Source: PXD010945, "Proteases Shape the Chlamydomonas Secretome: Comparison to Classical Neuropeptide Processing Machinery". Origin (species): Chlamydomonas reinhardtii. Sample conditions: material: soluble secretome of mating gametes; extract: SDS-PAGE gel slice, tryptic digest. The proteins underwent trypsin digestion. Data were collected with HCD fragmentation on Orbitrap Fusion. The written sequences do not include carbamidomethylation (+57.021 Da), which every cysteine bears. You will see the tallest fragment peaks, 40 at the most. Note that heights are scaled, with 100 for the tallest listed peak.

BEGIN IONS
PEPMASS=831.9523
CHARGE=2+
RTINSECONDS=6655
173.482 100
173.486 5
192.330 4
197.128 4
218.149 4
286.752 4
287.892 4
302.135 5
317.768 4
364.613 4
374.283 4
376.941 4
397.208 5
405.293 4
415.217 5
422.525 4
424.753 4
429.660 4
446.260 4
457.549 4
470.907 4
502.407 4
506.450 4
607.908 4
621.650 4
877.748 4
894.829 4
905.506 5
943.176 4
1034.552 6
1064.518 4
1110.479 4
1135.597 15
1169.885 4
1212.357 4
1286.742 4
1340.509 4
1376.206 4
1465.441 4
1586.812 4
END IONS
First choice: LTEALTEFQAIVEAK (0.90)
Mods: none; Chemical formula: C75H123N17O25; Mass error: +1.5 ppm; Share of listed intensity explained: 18%; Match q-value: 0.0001; Taxon: Chlamydomonas reinhardtii; Order taken from the database: L1-A4, F8-I11, V12-E13, A14-K15
Labelled peaks: 218.149 y2, 446.260 y4, 905.506 y8, 1034.552 y9, 1135.597 y10, 415.217 b4, 197.128 b2-H2O, 397.208 b4-H2O